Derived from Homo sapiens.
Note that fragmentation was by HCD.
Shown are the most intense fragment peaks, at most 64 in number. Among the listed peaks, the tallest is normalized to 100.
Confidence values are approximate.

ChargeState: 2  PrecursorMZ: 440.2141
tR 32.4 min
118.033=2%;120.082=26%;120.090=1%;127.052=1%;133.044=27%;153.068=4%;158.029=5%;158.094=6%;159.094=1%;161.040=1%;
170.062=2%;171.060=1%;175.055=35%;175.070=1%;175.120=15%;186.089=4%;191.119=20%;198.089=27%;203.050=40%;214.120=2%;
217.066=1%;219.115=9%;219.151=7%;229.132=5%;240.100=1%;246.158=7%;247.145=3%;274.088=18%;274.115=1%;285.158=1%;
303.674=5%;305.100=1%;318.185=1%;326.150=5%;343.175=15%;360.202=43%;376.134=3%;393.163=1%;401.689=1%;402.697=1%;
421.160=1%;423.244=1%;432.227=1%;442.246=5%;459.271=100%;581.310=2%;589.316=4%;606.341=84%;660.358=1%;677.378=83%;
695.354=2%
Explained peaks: 175.120 -> y1, 246.158 -> y2, 360.202 -> y3, 459.271 -> y4, 606.341 -> y5, 303.674 -> y5^2+, 677.378 -> y6, 203.050 -> b1, 274.088 -> b2, 421.160 -> b3, 158.094 -> y1-NH3, 229.132 -> y2-NH3, 343.175 -> y3-NH3, 442.246 -> y4-NH3, 589.316 -> y5-NH3, 660.358 -> y6-NH3, 175.055 -> a1, 393.163 -> a3, 186.089 -> internal NA, 191.119 -> internal AF-CO, 214.120 -> internal VN, 219.115 -> internal AF, 219.151 -> internal FV-CO, 247.145 -> internal FV, 285.158 -> internal VNA, 318.185 -> internal AFV, 432.227 -> internal AFVN, 120.082 -> F immonium, 133.044 -> C(cam) immonium
What it could be:
1. [+42.0106]-C[+57.0215]AFVNAR: 99%
PTMs: acetylation on the N-terminus and carbamidomethylation on C1 | Calculated mass: 878.4069 Da | Explained intensity: 89% | Precursor neutral mass: 878.414 Da